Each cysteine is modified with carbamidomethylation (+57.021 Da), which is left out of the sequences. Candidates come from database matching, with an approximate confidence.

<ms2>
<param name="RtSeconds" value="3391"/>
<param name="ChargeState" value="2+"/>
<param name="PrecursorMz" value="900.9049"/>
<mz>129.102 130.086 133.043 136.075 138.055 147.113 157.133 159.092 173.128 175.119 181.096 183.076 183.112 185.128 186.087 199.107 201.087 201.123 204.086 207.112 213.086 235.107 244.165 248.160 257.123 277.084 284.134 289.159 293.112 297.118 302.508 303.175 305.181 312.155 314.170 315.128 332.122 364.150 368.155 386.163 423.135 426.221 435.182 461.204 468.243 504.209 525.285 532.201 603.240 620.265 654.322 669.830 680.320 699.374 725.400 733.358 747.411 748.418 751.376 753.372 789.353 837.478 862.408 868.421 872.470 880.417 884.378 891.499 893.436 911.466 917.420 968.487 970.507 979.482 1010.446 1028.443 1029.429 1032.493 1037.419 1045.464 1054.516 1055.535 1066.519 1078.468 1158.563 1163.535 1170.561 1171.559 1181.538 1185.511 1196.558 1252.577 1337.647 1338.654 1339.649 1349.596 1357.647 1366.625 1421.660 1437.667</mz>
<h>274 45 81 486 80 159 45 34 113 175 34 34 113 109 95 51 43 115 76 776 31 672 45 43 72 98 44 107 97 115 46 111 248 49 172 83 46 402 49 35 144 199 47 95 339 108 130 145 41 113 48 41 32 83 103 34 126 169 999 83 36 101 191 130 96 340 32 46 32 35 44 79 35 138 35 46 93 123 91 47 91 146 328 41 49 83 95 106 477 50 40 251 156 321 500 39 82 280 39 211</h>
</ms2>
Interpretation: AYEANADSVEPWYGTK, 0.99
PTMs: none
Precursor mass error: -2.8 ppm
Explained intensity: 57%
Cleavages seen: 14 of 15
Precursor neutral mass: 1799.795 Da
Order not shown by the fragments: A1-Y2
Identified fragments:
* 129.102 = y1-H2O
* 130.086 = y1-NH3
* 136.075 = imm. Y
* 147.113 = y1
* 159.092 = imm. W
* 183.076 = int(EA-H2O)
* 186.087 = int(AN)
* 201.087 = int(EA)
* 207.112 = a2
* 235.107 = b2
* 248.160 = y2
* 257.123 = int(ANA)
* 293.112 = int(YE)
* 297.118 = int(EAN-H2O)
* 305.181 = y3
* 315.128 = int(EAN)
* 364.150 = b3
* 386.163 = int(EANA)
* 435.182 = b4
* 468.243 = y4
* 532.201 = b5-NH3
* 603.240 = b6-NH3
* 620.265 = b6
* 654.322 = y5
* 733.358 = y6-H2O
* 751.376 = y6
* 862.408 = y7-H2O
* 880.417 = y7
* 979.482 = y8
* 1066.519 = y9
* 1163.535 = y10-H2O
* 1181.538 = y10
* 1252.577 = y11
* 1349.596 = y12-NH3
* 1366.625 = y12
* 1437.667 = y13
Likely also present: ISEPTVCTNCNNNYCFSLVHNR (3+, m/z 900.40): y1 175.119, b2 201.123, y2 289.159, y3 426.221, y4 525.285, y6 725.400, y7 872.470, y8 1032.493

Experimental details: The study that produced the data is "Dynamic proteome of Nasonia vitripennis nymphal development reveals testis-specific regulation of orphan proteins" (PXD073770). The origin of the sample is Nasonia vitripennis. The proteins were cleaved with trypsin. What were the spectra measured on? Q Exactive HF.